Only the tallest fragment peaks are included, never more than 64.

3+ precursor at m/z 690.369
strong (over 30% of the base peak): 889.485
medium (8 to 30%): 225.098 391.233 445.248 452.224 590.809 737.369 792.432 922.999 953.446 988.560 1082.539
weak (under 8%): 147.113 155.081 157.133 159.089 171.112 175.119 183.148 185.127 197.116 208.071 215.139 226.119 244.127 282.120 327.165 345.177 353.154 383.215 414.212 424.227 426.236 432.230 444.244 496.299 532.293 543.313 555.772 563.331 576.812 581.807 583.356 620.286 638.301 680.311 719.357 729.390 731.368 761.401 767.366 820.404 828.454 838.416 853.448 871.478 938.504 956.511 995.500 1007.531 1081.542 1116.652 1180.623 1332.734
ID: SHGAVWVTDKVPTGAIQFR
Estimated confidence: confident
Modifications: none; Formula: C94H145N27O26; Explained intensity: 71%; Measured neutral mass: 2068.085 Da; Stretches of unproven order: S1-H2, T13-A15, I16-F18
Assigned peaks:
157.133	int. AI-CO
159.089	imm(W)
171.112	int. AV
175.119	y1+
185.127	int. AI
225.098	b2+
244.127	int. DK
282.120	b3+
327.165	int. PTGA
345.177	int. TDK
353.154	b4+
414.212	int. GAVW
424.227	a5+
444.244	int. VTDK
445.248	y8++
452.224	b5+
563.331	y4+
581.807	b11-H2O++
590.809	b11++
620.286	b6-H2O+
638.301	b6+
719.357	b7-H2O+
737.369	b7+
792.432	y7+
820.404	b8-H2O+
838.416	b8+
871.478	y8-H2O+
889.485	y8+
922.999	y17++
953.446	b9+
988.560	y9+
1081.542	b10+
1116.652	y10+
1180.623	b11+
1332.734	y12+

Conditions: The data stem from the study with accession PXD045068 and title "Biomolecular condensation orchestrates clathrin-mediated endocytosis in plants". Source species: Arabidopsis thaliana. Recorded for this sample: strain: PSB-D; material: cell suspension culture. Proteins were subjected to digestion with trypsin. These spectra were measured on Q Exactive.